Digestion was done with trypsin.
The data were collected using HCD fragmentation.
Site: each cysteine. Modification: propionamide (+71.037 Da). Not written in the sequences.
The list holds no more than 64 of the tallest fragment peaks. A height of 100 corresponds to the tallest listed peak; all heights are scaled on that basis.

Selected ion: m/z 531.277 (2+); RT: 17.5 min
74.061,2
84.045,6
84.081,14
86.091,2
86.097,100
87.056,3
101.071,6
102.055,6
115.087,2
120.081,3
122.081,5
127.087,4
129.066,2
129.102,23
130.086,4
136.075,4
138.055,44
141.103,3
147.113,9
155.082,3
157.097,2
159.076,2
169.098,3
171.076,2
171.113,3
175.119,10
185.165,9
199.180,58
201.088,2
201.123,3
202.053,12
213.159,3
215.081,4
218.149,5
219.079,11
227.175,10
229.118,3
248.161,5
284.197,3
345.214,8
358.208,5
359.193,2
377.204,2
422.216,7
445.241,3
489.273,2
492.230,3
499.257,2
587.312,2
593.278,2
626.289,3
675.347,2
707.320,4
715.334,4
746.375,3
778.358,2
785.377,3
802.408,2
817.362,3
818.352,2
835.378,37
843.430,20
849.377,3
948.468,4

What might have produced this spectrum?
IIGANTDETK
Confidence: secure
Competing matches: n/a

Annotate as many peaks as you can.
ion	m/z
y1	147.113
y2	248.161
y3	377.204
y4	492.230
y5	593.278
y6	707.320
y7	778.358
y8	835.378
y9	948.468
b2	227.175
b3	284.197
y1-H2O	129.102
y1-NH3	130.086
y3-H2O	359.193
y8-H2O	817.362
y8-NH3	818.352
a2	199.180
internal-GA-CO	101.071
internal-GA	129.066
internal-IG	171.113
Imm-T	74.061
Imm-E-H2O	84.045
Imm-K-NH3	84.081
Imm-L/I	86.097
Imm-N	87.056
Imm-E	102.055

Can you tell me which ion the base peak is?
At m/z 86.097 the ion is Imm-L/I, which denotes the immonium ion of leucine or isoleucine.

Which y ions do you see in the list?
y1, y2, y3, y4, y5, y6, y7, y8 and y9.

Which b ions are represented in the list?
b2 and b3.